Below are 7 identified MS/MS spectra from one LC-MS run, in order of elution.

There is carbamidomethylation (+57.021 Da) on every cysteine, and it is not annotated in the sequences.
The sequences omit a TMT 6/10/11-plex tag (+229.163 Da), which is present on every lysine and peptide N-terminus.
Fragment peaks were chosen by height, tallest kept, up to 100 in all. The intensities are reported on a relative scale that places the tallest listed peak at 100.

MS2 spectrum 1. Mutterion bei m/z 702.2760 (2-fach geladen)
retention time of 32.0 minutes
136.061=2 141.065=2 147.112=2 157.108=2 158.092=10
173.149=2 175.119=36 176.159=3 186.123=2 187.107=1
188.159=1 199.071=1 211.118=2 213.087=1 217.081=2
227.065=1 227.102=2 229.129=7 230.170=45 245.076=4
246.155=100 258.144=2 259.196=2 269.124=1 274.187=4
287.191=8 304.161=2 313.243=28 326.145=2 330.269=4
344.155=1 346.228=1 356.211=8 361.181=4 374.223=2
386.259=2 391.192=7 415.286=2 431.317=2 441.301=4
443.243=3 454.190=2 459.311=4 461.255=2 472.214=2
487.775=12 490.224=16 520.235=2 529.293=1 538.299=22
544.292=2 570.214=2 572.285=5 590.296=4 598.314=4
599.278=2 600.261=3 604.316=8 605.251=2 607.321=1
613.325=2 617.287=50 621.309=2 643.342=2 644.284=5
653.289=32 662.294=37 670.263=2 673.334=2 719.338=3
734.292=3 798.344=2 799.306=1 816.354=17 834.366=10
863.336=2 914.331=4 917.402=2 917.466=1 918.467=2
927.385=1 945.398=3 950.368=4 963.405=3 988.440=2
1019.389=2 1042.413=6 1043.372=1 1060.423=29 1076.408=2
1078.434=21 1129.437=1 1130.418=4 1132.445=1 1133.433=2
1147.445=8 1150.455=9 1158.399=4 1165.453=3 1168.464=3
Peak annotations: 246.155 = y2; 230.170 = intact tag; 175.119 = y1; 653.289 = precursor-H3PO4++; 1060.423 = b8-H3PO4; 816.354 = b6-H3PO4; 490.224 = y4; 158.092 = y1-NH3; 356.211 = b2-H3PO4; 287.191 = b1; 229.129 = y2-NH3; 572.285 = b4-H3PO4; 361.181 = y3; 914.331 = b6; 950.368 = y8; 245.076 = internal ED; 1158.399 = b8; 945.398 = b7-H3PO4; 443.243 = b3-H3PO4; 734.292 = y6; 670.263 = b4; 605.251 = y5; 259.196 = a1; 217.081 = internal SE; 472.214 = y4-H2O; 1019.389 = y9-H3PO4; 454.190 = b2; 157.108 = y1-H2O; 863.336 = y7; 227.065 = internal ED-H2O; 344.155 = y3-NH3; 1043.372 = b7; 199.071 = internal SE-H2O; 799.306 = b5
Best hit: GS[Phospho]SEEDEDAR (prob. 85%); or GSS[Phospho]EEDEDAR (prob. 5%)

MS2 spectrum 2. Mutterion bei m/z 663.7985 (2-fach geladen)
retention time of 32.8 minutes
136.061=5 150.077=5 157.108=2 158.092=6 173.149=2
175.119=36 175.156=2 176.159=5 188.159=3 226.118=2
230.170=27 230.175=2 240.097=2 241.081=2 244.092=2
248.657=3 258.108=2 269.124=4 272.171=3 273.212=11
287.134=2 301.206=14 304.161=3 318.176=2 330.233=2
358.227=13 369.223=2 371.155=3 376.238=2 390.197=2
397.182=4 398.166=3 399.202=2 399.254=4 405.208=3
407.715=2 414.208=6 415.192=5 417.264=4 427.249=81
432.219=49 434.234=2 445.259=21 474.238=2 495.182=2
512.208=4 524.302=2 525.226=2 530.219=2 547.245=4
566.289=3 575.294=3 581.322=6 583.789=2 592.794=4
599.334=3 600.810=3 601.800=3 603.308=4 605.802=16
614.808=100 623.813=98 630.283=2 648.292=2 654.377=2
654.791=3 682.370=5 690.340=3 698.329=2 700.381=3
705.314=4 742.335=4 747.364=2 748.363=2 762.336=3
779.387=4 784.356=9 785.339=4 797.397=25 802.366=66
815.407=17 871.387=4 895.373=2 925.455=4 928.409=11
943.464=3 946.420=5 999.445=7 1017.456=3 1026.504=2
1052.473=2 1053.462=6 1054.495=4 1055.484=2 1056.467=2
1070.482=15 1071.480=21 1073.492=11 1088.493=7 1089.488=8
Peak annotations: 614.808 = precursor-H3PO4++; 427.249 = b3-H3PO4; 802.366 = y7; 432.219 = y3; 175.119 = y1; 230.170 = intact tag; 797.397 = b7-H3PO4; 301.206 = b1; 358.227 = b2; 273.212 = a1; 928.409 = y9-H3PO4; 784.356 = y7-H2O; 414.208 = y3-H2O; 158.092 = y1-NH3; 581.322 = b5-H3PO4; 415.192 = y3-NH3; 682.370 = b6-H3PO4; 871.387 = y8-H3PO4; 547.245 = y4; 785.339 = y7-NH3; 1054.495 = b9-H3PO4; 925.455 = b8-H3PO4; 705.314 = y6; 304.161 = y2; 371.155 = internal PGTD; 654.791 = precursor-H2O++; 762.336 = b6-H2O; 895.373 = b7; 524.302 = b4-H3PO4; 244.092 = internal DQ; 648.292 = y5; 258.108 = internal QE; 287.134 = y2-NH3; 530.219 = y4-NH3; 240.097 = internal QE-H2O; 157.108 = y1-H2O; 330.233 = a2; 630.283 = y5-H2O; 525.226 = b3
Best hit: AGS[Phospho]PGTDQER (prob. 99%)

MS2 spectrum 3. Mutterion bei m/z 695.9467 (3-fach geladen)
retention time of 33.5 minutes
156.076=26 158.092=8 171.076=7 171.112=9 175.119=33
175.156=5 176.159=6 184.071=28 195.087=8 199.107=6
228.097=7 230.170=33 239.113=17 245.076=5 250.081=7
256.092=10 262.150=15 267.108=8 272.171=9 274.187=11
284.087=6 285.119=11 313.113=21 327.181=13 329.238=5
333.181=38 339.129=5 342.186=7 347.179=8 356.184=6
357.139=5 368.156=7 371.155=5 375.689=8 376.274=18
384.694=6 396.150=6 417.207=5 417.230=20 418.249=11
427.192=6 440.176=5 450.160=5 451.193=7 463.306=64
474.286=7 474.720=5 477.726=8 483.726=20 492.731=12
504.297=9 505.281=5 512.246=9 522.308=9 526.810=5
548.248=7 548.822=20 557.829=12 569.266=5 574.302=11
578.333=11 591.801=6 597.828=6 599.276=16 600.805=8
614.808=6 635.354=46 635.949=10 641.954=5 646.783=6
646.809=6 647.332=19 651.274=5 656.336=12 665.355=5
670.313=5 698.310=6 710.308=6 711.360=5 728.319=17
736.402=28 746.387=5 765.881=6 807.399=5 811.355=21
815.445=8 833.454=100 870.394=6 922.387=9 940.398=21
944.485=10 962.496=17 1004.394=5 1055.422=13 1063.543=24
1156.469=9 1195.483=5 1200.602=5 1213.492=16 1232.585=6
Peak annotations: 175.119 = y1; 230.170 = intact tag; 940.398 = y8-CH4SO; 811.355 = y7-CH4SO; 728.319 = y6; 1213.492 = y11-CH4SO; 599.276 = y5; 1055.422 = y9-CH4SO; 492.731 = b8-H3PO4++; 574.302 = b4-H3PO4; 418.249 = b2; 512.246 = y4; 1156.469 = y10-CH4SO; 158.092 = y1-NH3; 710.308 = y6-H2O; 356.184 = b5-H3PO4++; 384.694 = b6-H3PO4++; 1004.394 = y8; 505.281 = b3; 711.360 = b5-H3PO4
Best hit: STSS[Phospho]HGTDEM[Oxidation]ESSSYR (prob. 85%)

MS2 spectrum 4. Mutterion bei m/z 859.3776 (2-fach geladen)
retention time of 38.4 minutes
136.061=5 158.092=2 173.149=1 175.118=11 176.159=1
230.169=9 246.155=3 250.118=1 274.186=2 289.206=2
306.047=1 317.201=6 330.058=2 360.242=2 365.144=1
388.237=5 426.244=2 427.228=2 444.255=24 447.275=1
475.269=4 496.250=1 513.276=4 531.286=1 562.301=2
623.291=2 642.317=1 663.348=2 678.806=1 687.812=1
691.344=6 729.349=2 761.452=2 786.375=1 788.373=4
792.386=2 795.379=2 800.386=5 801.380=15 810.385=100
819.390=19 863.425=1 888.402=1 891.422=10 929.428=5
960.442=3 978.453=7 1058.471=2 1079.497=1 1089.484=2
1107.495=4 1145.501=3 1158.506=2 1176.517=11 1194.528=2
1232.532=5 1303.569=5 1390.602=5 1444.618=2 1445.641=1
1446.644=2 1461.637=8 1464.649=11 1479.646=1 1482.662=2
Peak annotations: 810.385 = precursor-H3PO4++; 444.255 = y4; 1176.517 = b10-H3PO4; 175.118 = y1; 891.422 = b7; 230.169 = intact tag; 978.453 = b8; 691.344 = b5; 317.201 = b1; 800.386 = y8-H3PO4; 388.237 = b2; 929.428 = y9-H3PO4; 1232.532 = y12-H3PO4; 1303.569 = y13-H3PO4; 513.276 = y5-H3PO4; 1107.495 = b9; 475.269 = b3; 1145.501 = y11-H3PO4; 246.155 = y2; 960.442 = b8-H2O; 663.348 = a5; 158.092 = y1-NH3; 289.206 = a1; 562.301 = b4; 729.349 = y7-H3PO4; 427.228 = y4-NH3; 360.242 = a2; 426.244 = y4-H2O; 1089.484 = b9-H2O; 1058.471 = y10-H3PO4; 1446.644 = b13-H3PO4 13C; 642.317 = y6-H3PO4; 1445.641 = b13-H3PO4; 863.425 = a7; 1079.497 = a9; 447.275 = a3
Best hit: SASSEEASES[Phospho]PTAR (prob. 99%)

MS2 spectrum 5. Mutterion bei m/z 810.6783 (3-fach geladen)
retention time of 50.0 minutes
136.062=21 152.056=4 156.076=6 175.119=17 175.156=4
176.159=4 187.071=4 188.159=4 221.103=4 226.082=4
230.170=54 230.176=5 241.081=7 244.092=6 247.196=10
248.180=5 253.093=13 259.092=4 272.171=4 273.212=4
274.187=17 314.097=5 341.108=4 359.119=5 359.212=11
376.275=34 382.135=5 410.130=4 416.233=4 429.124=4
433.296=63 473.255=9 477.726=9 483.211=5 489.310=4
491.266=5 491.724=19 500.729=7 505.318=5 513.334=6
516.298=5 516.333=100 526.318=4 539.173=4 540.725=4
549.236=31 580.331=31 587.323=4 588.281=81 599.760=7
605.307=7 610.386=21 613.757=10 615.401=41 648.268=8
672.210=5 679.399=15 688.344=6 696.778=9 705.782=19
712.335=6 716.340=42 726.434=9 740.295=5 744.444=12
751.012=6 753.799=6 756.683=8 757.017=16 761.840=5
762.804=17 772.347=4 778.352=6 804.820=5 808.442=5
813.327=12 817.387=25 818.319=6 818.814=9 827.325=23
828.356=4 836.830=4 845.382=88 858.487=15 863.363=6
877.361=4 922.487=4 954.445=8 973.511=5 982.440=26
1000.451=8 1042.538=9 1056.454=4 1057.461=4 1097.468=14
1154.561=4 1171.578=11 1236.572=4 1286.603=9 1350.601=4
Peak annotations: 516.333 = y3-CH4SO; 845.382 = b5; 588.281 = b3; 433.296 = y2; 230.170 = intact tag; 716.340 = b4; 615.401 = y4-CH4SO; 376.275 = y1; 549.236 = b7++; 580.331 = y3; 982.440 = b6; 817.387 = a5; 827.325 = b12-H3PO4++; 705.782 = b10-H3PO4++; 491.724 = b6++; 762.804 = b11-H3PO4++; 679.399 = y4; 858.487 = y6-CH4SO; 1097.468 = b7; 253.093 = internal HD; 744.444 = y5-CH4SO; 359.212 = b1; 613.757 = b8++; 473.255 = b2; 954.445 = a6; 648.268 = b9-H3PO4++; 688.344 = a4; 244.092 = internal DQ; 359.119 = internal DNE; 808.442 = y5; 973.511 = y7-CH4SO; 382.135 = internal EHD; 483.211 = b6-NH3++; 922.487 = y6; 828.356 = b5-NH3; 540.725 = b7-NH3++; 1350.601 = y10-H3PO4; 341.108 = internal DNE-H2O
Best hit: ENDQEHDES[Phospho]DNEVM[Oxidation]GK (prob. 99%)

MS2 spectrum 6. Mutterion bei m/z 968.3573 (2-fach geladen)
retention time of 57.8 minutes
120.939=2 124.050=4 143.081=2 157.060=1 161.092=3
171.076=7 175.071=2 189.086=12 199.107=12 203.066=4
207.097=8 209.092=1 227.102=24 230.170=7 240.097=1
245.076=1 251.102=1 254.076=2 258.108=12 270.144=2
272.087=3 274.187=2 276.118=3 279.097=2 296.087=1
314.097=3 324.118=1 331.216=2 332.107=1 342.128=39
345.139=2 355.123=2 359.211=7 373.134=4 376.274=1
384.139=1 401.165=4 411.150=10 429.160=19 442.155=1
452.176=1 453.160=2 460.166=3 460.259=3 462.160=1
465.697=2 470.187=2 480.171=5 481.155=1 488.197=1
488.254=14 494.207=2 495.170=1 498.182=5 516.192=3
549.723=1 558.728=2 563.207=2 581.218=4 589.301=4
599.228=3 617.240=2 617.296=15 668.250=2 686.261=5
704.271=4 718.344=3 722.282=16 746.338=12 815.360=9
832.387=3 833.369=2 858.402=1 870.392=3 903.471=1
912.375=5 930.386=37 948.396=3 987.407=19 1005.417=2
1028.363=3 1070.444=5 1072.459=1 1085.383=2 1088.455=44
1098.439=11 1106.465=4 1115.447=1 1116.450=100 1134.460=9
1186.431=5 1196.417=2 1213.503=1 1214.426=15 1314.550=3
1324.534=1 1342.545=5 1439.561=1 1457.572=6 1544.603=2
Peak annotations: 1116.450 = b8-H3PO4; 342.128 = internal PED; 930.386 = b6-H3PO4; 227.102 = internal EP; 429.160 = internal PEDS; 987.407 = b7-H3PO4; 722.282 = y7; 1214.426 = b8; 617.296 = b3; 488.254 = b2; 199.107 = internal EP-CO; 189.086 = y2-H2O; 746.338 = b4; 815.360 = b5-H3PO4; 207.097 = y2; 359.211 = b1; 230.170 = intact tag; 1457.572 = b11-H3PO4; 1342.545 = b10-H3PO4; 1186.431 = a8; 704.271 = y7-H2O; 589.301 = a3; 203.066 = internal DS; 516.192 = internal PEDSS; 718.344 = a4; 1028.363 = b6; 314.097 = internal EDS-H2O; 460.259 = a2; 276.118 = y3-H2O; 331.216 = a1; 1085.383 = b7; 175.071 = internal SS; 1544.603 = b12-H3PO4; 617.240 = internal PEDSST; 1196.417 = b8-H2O; 245.076 = internal ED; 209.092 = internal EP-H2O; 1213.503 = b9-H3PO4; 157.060 = internal SS-H2O; 324.118 = internal PED-H2O; 332.107 = internal EDS
Best hit: EEEES[Phospho]DGEPEDSSTS (prob. 99%)

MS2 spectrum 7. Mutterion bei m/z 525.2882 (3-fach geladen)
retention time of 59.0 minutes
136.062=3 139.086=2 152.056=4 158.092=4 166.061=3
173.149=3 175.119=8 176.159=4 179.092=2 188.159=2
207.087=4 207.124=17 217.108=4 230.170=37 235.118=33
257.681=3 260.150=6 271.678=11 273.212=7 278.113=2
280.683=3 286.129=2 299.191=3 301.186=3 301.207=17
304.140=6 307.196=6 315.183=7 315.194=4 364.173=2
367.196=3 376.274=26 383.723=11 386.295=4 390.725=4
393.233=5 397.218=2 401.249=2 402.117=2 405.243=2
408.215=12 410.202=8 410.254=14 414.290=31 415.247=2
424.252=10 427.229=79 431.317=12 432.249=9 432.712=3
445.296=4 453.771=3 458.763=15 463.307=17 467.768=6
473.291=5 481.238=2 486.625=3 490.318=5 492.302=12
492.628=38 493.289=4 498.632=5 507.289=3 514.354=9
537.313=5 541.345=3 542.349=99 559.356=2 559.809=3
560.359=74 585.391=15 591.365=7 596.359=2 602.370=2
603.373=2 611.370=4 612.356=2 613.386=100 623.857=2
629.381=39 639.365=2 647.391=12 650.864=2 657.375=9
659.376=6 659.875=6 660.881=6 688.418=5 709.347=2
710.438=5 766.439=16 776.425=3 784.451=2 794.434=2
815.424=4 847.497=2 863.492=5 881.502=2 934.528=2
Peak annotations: 613.386 = b4; 542.349 = b3; 560.359 = y3; 629.381 = y4-H3PO4; 492.628 = precursor-H3PO4+++; 230.170 = intact tag; 235.118 = internal PH; 414.290 = b2; 376.274 = y1; 207.124 = internal PH-CO; 463.307 = y2; 301.207 = b1; 766.439 = y5-H3PO4; 585.391 = a4; 458.763 = b7-H3PO4++; 271.678 = y3-H2O++; 383.723 = y5-H3PO4++; 424.252 = b6++; 432.249 = y6-H3PO4++; 514.354 = a3; 273.212 = a1; 467.768 = y7-H3PO4++; 710.438 = b5; 863.492 = y6-H3PO4; 445.296 = y2-H2O; 386.295 = a2; 315.194 = y4-H3PO4++; 280.683 = y3++; 507.289 = b8-H3PO4++; 432.712 = y5++; 847.497 = b6; 402.117 = internal PHS[Phospho]; 481.238 = y6++; 934.528 = y7-H3PO4; 415.247 = b6-H2O++; 596.359 = b4-NH3; 709.347 = y4-H2O
Best hit: ALQAPHS[Phospho]PSK (prob. 99%)

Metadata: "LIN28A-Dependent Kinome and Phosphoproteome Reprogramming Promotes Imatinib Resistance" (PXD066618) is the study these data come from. Derived from Homo sapiens. The sample: material: cells; medium: IMDM with GlutaMAX and 10% fetal bovine serum; extract: pSer/pThr phosphopeptides (Ti4+-IMAC). Digested with trypsin. MS instrument: Q Exactive Plus | fragmentation: HCD.